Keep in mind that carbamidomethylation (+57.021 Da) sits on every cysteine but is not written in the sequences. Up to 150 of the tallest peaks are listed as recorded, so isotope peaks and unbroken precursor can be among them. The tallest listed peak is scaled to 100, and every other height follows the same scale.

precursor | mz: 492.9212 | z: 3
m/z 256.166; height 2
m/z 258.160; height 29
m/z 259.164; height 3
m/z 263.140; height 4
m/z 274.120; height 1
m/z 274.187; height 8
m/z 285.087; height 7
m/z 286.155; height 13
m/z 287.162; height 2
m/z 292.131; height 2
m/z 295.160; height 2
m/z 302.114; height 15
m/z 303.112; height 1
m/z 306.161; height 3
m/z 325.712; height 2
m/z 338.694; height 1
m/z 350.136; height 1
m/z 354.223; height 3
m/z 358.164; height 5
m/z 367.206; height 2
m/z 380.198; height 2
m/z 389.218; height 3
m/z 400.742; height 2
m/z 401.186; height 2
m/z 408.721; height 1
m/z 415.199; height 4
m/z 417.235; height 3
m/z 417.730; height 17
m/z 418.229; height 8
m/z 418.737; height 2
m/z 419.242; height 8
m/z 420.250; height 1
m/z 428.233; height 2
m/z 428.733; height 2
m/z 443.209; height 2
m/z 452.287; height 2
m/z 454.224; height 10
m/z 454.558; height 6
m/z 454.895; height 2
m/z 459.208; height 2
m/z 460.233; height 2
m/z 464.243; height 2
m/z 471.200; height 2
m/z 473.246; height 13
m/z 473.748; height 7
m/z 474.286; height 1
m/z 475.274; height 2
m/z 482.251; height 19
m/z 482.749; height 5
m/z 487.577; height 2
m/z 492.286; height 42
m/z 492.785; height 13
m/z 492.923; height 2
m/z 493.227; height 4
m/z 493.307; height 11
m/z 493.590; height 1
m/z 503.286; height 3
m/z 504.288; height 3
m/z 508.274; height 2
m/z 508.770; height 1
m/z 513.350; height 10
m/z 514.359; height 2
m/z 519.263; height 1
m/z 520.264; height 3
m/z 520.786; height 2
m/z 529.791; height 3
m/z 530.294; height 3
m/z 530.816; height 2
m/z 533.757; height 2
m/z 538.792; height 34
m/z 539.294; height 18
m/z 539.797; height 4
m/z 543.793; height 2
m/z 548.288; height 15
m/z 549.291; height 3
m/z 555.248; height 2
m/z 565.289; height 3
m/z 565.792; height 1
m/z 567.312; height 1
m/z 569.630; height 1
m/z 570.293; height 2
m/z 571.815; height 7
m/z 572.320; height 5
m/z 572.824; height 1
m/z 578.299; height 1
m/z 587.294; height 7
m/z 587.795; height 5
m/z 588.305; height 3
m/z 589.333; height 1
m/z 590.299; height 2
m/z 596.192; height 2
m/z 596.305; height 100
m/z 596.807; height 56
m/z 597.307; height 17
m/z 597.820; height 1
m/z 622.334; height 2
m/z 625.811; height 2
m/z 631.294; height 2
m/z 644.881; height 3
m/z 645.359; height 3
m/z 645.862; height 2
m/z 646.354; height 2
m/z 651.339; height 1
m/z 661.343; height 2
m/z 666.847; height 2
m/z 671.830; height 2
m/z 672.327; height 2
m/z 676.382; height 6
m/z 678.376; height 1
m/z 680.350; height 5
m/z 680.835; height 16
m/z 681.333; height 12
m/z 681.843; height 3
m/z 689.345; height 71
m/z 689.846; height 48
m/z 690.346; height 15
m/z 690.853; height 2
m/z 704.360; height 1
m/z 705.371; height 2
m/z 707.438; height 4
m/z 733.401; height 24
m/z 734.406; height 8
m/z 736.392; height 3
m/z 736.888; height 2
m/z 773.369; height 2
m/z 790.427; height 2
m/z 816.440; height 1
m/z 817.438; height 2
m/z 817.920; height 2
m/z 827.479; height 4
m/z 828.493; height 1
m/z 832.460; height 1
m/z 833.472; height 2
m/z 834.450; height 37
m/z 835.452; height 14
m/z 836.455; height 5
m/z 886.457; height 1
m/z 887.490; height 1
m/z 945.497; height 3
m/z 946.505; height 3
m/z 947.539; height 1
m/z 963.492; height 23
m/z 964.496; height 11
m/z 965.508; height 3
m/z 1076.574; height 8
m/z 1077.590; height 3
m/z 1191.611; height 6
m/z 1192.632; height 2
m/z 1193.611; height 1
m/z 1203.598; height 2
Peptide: VWDLETGKELMR - 0.99
Modified residues: none; Elemental formula: C65H105N17O20S; Theoretical neutral mass: 1475.7442 Da; Bonds covered: 10 of 11; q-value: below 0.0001; Taxon: Myxococcus xanthus
Peak annotations:
mz,ion
258.160,a2
259.164,a2 isotope
274.120,int(WD-CO)
286.155,b2
302.114,int(WD)
306.161,y2
338.694,y5++
358.164,int(DLE)
367.206,y6++
401.186,b3
408.721,y7-H2O++
415.199,int(WDL)
417.730,y7++
418.229,y7++ isotope
419.242,y3
420.250,y3 isotope
459.208,int(DLET)
473.246,y8-H2O++
473.748,y8-H2O++ isotope
482.251,y8++
482.749,y8++ isotope
492.923,parent+++
529.791,y9-H2O++
530.294,y9-H2O++ isotope
538.792,y9++
539.294,y9++ isotope
539.797,y9++ 2nd isotope
548.288,y4
549.291,y4 isotope
587.294,y10-H2O++
587.795,y10-H2O++ isotope
596.305,y10++
596.807,y10++ isotope
597.307,y10++ 2nd isotope
676.382,y5
680.835,y11-NH3++
681.333,y11-NH3++ isotope
689.345,y11++
689.846,y11++ isotope
690.346,y11++ 2nd isotope
690.853,y11++ 3rd isotope
733.401,y6
734.406,y6 isotope
816.440,y7-H2O
834.450,y7
835.452,y7 isotope
836.455,y7 2nd isotope
963.492,y8
964.496,y8 isotope
1076.574,y9
1191.611,y10

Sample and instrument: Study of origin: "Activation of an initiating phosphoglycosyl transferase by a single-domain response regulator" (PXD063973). Sample from Myxococcus xanthus DK 1622. Conditions of this sample: strain: DK1622 background; material: cells. The protein sample was treated with trypsin for digestion. Instrument = Orbitrap Exploris 480; fragmentation = HCD.